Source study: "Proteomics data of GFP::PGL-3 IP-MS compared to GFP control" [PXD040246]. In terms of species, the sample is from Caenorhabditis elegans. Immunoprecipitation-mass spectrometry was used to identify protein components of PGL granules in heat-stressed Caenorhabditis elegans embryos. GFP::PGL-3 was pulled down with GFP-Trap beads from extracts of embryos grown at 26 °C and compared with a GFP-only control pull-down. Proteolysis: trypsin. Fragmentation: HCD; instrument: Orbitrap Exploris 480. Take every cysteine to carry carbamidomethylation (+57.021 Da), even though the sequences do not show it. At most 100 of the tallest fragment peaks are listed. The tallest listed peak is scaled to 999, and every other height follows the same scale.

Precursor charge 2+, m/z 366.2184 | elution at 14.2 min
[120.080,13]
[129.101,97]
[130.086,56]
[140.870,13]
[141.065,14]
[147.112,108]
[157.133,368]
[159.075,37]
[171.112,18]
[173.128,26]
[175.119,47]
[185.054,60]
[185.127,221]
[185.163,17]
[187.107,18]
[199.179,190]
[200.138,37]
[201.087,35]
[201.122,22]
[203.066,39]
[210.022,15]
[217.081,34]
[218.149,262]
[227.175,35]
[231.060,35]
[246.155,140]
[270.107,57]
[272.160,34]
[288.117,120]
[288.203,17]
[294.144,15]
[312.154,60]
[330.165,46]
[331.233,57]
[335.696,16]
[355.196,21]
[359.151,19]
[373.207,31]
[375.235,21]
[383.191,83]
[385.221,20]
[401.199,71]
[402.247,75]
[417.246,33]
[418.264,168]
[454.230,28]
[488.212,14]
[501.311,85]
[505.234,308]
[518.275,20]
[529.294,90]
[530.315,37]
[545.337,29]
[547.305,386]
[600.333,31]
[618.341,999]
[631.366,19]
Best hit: IAESIAK (very high, 99%)
Calculated monoisotopic mass: 730.4225 Da | Mass error: -0.4 ppm | Bond coverage: 6 of 6 | Protein: DNA replication licensing factor mcm-5 (mcm-5, Q21902) | Residues whose order the peaks leave open: none
What each peak is:
129.10: y1-H2O
130.09: y1-NH3
147.11: y1
157.13: a2
185.13: b2
200.14: y2-H2O
201.09: AE internal
201.12: y2-NH3
217.08: ES internal
218.15: y2
270.11: AES-H2O internal
272.16: SIA internal
288.12: AES internal
312.15: ESI-H2O internal
330.17: ESI internal
331.23: y3
373.21: a4
383.19: b4-H2O
401.20: b4
418.26: y4
529.29: y5-H2O
547.31: y5
600.33: y6-H2O
618.34: y6